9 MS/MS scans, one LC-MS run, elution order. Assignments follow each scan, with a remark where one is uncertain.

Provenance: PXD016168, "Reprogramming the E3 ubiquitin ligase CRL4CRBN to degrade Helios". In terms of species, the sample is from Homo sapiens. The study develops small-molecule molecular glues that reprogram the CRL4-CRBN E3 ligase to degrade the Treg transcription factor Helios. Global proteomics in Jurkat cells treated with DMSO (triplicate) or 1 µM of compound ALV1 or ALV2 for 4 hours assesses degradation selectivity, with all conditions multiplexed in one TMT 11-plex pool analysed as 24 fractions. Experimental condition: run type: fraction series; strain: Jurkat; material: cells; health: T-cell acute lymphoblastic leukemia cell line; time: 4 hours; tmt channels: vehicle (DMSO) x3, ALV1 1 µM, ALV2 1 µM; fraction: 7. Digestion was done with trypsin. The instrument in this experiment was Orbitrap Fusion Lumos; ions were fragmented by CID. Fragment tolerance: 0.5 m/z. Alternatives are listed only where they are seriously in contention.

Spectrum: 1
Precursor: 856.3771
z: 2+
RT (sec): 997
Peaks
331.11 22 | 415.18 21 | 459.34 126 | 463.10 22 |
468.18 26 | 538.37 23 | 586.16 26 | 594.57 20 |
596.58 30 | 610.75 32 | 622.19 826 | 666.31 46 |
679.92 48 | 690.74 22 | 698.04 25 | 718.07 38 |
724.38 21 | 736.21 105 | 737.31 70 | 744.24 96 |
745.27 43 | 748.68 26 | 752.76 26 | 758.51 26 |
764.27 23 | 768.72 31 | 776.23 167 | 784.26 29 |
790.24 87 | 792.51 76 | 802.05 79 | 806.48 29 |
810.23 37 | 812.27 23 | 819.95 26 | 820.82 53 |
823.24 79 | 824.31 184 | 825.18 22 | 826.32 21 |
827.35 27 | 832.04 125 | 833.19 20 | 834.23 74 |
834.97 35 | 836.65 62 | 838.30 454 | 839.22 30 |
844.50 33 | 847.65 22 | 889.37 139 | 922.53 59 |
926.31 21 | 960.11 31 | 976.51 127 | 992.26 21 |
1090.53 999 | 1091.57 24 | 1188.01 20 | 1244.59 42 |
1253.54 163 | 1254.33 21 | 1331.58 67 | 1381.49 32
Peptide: [+229.1629]-TQPSM[+15.9949]VSNPGSC[+57.0215]SD
Posterior probability: 99%
Not ruled out: n/a
Species: Homo sapiens
Termini: one end was not made by the enzyme
Identified fragments: 1090.53 [b8], 622.19 [y6], 1253.54 [y12], 889.37 [b6], 976.51 [b7], 459.34 [b2], 736.21 [y7], 790.24 [b5], 823.24 [y8], 1331.58 [b11], 1244.59 [b10], 1381.49 [y13], 468.18 [y4], 1091.57 [b8 isotope], 538.37 [b3-18], 331.11 [b1]

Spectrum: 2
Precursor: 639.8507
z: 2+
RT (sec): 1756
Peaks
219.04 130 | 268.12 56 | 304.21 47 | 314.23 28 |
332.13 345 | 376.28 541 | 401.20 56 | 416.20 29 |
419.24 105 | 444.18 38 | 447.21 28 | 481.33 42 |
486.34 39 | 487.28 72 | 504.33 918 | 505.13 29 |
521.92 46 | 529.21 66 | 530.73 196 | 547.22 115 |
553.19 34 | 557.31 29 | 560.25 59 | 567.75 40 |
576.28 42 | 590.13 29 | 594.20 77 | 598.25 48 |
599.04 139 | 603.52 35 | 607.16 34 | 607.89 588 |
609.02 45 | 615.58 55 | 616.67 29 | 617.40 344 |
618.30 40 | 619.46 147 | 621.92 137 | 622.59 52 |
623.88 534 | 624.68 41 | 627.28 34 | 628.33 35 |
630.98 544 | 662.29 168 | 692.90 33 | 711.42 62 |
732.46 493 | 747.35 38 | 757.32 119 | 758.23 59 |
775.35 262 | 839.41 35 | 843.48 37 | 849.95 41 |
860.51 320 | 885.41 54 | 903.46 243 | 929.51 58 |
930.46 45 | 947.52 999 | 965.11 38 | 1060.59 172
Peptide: M[+15.9949]ALSQDIQK[+229.1629]
Posterior probability: 99%
Not ruled out: n/a
Species: Homo sapiens
Identified fragments: 947.52 [y6], 504.33 [y2], 630.98 [parent-18^2+], 376.28 [y1], 732.46 [y4], 332.13 [b3], 617.40 [y3], 860.51 [y5], 775.35 [b7], 903.46 [b8], 530.73 [y7^2+], 1060.59 [y7], 662.29 [b6], 219.04 [b2], 757.32 [b7-18], 547.22 [b5], 419.24 [b4], 487.28 [y2-17], 529.21 [b5-18], 929.51 [y6-18], 401.20 [b4-18], 885.41 [b8-18], 304.21 [a3], 618.30 [y3 isotope], 486.34 [y2-18], 747.35 [a7], 843.48 [y5-17], 314.23 [b3-18]

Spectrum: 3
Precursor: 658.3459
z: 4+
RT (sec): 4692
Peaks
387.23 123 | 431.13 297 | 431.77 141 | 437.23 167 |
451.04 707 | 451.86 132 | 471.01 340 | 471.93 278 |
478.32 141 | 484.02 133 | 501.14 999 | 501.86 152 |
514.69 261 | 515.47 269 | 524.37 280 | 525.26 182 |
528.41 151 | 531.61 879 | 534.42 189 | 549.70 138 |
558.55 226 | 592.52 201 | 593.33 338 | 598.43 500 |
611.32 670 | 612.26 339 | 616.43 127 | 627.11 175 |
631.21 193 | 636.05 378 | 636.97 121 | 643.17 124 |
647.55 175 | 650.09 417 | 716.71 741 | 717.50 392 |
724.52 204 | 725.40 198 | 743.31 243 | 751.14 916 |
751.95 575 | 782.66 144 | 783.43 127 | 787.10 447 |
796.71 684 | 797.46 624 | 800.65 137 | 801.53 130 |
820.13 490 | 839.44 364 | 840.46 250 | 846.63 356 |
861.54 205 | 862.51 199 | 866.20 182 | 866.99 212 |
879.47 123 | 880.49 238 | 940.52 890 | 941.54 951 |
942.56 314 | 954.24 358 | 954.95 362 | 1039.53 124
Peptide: [+229.1629]-K[+229.1629]PTDGASS[+27.9949]SNC[+57.0215]VTDISHLVR
Posterior probability: 40%
Not ruled out: [+229.1629]-K[+229.1629]PTDGASSS[+27.9949]NC[+57.0215]VTDISHLVR 40%; [+229.1629]-K[+229.1629]PTDGAS[+27.9949]SSNC[+57.0215]VTDISHLVR 10%
Too few site-determining ions to place the modification firmly.
Species: Homo sapiens
Identified fragments for the leading candidate: 940.52 [y8], 716.71 [b10^2+], 451.04 [b4^2+], 796.71 [b11^2+], 611.32 [y5], 839.44 [y7], 954.24 [b14^2+], 612.26 [y5 isotope], 524.37 [y4], 840.46 [y7 isotope], 558.55 [b7^2+ or y15^3+], 724.52 [y6], 866.20 [y16^2+], 1039.53 [y9], 387.23 [y3]

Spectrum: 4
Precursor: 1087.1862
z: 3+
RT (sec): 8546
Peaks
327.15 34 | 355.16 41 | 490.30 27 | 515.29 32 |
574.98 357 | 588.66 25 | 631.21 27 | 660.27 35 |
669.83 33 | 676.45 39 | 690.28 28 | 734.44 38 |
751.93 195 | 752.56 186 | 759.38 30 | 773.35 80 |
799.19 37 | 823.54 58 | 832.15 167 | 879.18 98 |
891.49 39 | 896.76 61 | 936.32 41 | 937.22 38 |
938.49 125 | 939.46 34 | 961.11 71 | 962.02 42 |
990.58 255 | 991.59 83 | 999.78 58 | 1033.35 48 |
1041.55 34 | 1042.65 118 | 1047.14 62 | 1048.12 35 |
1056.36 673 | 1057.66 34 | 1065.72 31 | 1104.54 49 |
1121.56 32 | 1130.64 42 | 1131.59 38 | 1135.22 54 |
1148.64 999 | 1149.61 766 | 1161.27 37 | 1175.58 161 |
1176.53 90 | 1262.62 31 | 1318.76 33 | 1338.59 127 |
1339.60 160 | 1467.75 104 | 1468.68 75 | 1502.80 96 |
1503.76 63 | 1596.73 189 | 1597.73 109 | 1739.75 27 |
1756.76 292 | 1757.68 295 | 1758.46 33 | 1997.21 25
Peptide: [+229.1629]-TETESNVNAYEEC[+57.0215]PSGIPIDM[+15.9949]WNK[+229.1629] as its M+1 isotope
Posterior probability: 99%
Not ruled out: n/a
Species: Homo sapiens
Identified fragments: 1148.64 [y7], 1149.61 [y7 isotope], 1056.36 [b17^2+], 574.98 [y7^2+], 1757.68 [b13 isotope], 1756.76 [b13], 990.58 [b7 or b16-18^2+], 751.93 [y11^2+], 1596.73 [b12], 832.15 [y12^2+], 1175.58 [b9], 1338.59 [b10], 938.49 [y5], 1042.65 [y15^2+], 1597.73 [b12 isotope], 1467.75 [b11], 879.18 [b13^2+], 1502.80 [y11], 1176.53 [b9 isotope], 1468.68 [b11 isotope], 961.11 [y14^2+], 1503.76 [y11 isotope], 1047.14 [b17-18^2+], 823.54 [y4], 1135.22 [y17^2+], 1104.54 [b8], 1130.64 [y7-18], 676.45 [y3], 891.49 [b6], 1161.27 [b19^2+], 939.46 [y5 isotope], 1318.76 [y9], 669.83 [b10^2+], 759.38 [b5-18], 690.28 [b4], 490.30 [y2], 1739.75 [b13-17]

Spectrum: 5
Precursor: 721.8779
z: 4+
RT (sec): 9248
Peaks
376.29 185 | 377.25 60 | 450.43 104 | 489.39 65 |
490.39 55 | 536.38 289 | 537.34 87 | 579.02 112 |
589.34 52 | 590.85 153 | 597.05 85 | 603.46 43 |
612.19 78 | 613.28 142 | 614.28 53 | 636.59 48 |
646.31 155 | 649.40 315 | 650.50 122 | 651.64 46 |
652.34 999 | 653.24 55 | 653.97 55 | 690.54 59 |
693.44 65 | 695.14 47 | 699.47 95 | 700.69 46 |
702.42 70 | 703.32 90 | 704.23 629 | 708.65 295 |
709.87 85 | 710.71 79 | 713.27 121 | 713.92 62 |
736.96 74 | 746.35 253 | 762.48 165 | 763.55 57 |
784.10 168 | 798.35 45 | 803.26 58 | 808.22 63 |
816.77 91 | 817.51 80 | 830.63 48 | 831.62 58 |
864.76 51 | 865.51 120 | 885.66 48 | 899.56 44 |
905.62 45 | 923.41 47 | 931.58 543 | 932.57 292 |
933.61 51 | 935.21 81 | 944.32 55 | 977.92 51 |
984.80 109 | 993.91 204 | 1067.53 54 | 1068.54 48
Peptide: [+229.1629]-FLVNLDPSHC[+57.0215]SNN[+0.9840]GTVHLIC[+57.0215]K[+229.1629]
Posterior probability: 85%
Not ruled out: [+229.1629]-FLVNLDPSHC[+57.0215]SN[+0.9840]NGTVHLIC[+57.0215]K[+229.1629] 10%
Too few site-determining ions to place the modification firmly.
Species: Homo sapiens
Identified fragments for the leading candidate: 652.34 [y15^3+], 931.58 [b6], 649.40 [y3], 708.65 [b17^3+], 932.57 [b6 isotope], 536.38 [y2], 746.35 [b18^3+], 993.91 [b16^2+], 376.29 [y1], 762.48 [y4], 590.85 [y13^3+], 650.50 [y3 isotope], 579.02 [y8^2+], 450.43 [y5^2+], 816.77 [y12^2+], 703.32 [b4], 537.34 [y2 isotope], 736.96 [y11^2+], 693.44 [y10^2+], 763.55 [y4 isotope], 589.34 [b3], 899.56 [y5]

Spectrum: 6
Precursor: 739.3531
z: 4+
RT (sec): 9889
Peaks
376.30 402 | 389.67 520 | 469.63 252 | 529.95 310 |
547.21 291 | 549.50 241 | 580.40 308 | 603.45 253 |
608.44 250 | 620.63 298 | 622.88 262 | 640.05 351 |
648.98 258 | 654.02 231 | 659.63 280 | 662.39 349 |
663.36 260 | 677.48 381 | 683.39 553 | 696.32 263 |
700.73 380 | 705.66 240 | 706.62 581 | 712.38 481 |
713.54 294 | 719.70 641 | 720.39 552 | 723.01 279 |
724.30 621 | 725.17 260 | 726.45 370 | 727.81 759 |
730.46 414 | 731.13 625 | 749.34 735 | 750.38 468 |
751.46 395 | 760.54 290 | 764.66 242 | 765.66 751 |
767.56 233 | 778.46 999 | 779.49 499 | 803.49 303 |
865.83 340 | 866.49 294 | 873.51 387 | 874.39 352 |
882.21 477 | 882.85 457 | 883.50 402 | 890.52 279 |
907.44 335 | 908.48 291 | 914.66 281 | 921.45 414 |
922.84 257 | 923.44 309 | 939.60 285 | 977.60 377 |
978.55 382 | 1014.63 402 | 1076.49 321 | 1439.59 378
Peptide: [+229.1629]-TVNC[+57.0215]VSWNPQIPSMMASASDDGTVR as its M+2 isotope
Posterior probability: 85%
Not ruled out: n/a
Species: Homo sapiens
Identified fragments: 749.34 [y7], 882.21 [y17^2+], 1014.63 [b16-18^2+], 978.55 [y10], 662.39 [y6], 907.44 [y9], 1076.49 [b7], 803.49 [b5], 620.63 [y12^2+], 547.21 [y5], 760.54 [y15-18^2+], 890.52 [b6], 922.84 [b14^2+]

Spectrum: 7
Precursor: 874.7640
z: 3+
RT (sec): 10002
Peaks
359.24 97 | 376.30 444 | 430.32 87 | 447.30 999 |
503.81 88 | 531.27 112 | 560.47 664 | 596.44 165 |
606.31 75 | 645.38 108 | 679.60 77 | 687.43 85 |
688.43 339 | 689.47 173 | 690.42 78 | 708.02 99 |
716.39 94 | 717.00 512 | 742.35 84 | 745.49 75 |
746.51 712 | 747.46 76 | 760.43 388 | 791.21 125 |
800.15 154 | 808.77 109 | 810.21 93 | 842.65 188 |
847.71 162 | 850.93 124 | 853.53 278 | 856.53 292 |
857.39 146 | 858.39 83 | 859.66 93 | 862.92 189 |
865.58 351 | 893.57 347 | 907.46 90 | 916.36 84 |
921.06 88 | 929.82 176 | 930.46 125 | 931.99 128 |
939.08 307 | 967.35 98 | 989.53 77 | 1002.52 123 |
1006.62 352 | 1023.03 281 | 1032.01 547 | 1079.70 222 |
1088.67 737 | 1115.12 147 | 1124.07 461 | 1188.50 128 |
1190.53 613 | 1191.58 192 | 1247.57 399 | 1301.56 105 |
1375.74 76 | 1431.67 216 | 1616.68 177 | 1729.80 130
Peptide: no confident match

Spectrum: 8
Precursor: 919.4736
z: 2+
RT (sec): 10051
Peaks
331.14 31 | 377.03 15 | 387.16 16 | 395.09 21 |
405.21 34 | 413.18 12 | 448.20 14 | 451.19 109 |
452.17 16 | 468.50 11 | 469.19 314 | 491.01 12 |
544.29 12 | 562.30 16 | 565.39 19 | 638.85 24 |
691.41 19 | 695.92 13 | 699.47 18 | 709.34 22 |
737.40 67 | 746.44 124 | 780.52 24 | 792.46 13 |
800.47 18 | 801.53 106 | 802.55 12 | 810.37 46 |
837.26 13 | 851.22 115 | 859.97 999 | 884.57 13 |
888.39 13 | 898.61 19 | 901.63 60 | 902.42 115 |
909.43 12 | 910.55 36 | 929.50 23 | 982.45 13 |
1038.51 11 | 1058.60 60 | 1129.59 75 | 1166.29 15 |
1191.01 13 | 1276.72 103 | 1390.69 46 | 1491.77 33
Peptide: [+229.1629]-IENLTEEAFNTQVT
Posterior probability: 90%
Not ruled out: n/a
Species: Homo sapiens
Termini: one end was not made by the enzyme
Identified fragments: 1276.72 [b9], 1129.59 [b8], 1058.60 [b7], 901.63 [a6], 1390.69 [b10], 910.55 [parent-18^2+], 1491.77 [b11], 780.52 [y7], 929.50 [b6], 709.34 [y6], 699.47 [b4], 562.30 [y5], 448.20 [y4]

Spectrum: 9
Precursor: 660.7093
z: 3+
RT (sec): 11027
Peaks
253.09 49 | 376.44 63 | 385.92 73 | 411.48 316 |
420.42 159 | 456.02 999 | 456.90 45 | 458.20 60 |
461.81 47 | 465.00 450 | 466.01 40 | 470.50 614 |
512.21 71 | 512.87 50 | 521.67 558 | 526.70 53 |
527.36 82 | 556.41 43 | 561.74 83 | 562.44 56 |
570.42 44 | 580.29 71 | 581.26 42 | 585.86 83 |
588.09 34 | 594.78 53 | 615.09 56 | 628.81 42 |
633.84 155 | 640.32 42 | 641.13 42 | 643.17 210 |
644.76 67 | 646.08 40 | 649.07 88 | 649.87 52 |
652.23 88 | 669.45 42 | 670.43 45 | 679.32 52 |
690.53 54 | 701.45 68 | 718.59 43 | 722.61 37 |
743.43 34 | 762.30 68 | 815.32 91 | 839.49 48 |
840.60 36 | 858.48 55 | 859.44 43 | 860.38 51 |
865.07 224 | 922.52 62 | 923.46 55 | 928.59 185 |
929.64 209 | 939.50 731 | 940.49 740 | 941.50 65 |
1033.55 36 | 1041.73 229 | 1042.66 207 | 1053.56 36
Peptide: [+229.1629]-NVLITSALPYVNNVPH
Posterior probability: 99%
Not ruled out: n/a
Species: Homo sapiens
Termini: one end was not made by the enzyme
Identified fragments: 939.50 [y8], 470.50 [y8^2+], 521.67 [b8^2+], 465.00 [b7^2+], 1041.73 [b8], 928.59 [b7], 815.32 [b13^2+], 580.29 [y5], 679.32 [y6], 253.09 [y2], 556.41 [b3], 669.45 [b4]